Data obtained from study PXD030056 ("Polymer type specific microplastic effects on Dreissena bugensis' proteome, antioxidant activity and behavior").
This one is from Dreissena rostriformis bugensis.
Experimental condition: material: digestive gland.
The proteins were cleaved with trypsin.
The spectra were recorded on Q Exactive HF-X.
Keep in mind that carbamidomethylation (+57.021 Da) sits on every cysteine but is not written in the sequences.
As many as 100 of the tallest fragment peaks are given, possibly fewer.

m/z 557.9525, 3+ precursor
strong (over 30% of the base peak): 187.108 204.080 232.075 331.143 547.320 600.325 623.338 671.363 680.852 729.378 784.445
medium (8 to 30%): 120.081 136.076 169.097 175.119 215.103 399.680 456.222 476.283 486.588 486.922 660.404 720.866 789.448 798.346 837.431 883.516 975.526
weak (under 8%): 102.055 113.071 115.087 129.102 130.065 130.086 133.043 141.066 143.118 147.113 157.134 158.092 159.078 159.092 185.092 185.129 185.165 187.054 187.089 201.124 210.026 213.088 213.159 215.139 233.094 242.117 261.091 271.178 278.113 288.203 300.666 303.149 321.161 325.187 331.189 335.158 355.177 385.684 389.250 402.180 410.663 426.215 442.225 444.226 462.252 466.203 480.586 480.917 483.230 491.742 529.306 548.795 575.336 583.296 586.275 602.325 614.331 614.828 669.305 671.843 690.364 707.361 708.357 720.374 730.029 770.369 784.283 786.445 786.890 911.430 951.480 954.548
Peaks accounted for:
175.12: y1
288.20: y2
389.25: y3
476.28: y4
547.32: y5
660.40: y6
789.45: y7
975.53: y8
623.34: y10^2
680.85: y11^2
729.38: y12^2
486.59: y12^3
786.89: y13^2
215.10: b2
158.09: y1-NH3
271.18: y2-NH3
529.31: y5-H2O
614.33: y10-H2O^2
614.83: y10-NH3^2
671.84: y11-H2O^2
720.37: y12-H2O^2
720.87: y12-NH3^2
187.11: a2
141.07: internal AS-H2O
157.13: internal LA-CO
159.08: internal AS
185.09: internal DP-CO
185.13: internal LA
213.09: internal DP
215.14: internal TL
483.23: internal PDNR
586.28: internal NRWE
102.06: immonium E
159.09: immonium W
486.92: y12^3 isotope
Call: VDPDNRWELASTLR
Estimated probability: 0.99
Calculated mass: 1670.8376 Da; Share of listed intensity explained: 49%; Backbone bonds with an ion: 12 of 13; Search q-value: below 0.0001; Precursor neutral mass: 1670.836 Da
Likely interfering peptide: CAVIAPWAAR, charge 2, m/z 557.79; its peaks: b2 232.08, b3 331.14, b4 444.23, y5 600.33, y6 671.36, y7 784.45, y8 883.52, y9 954.55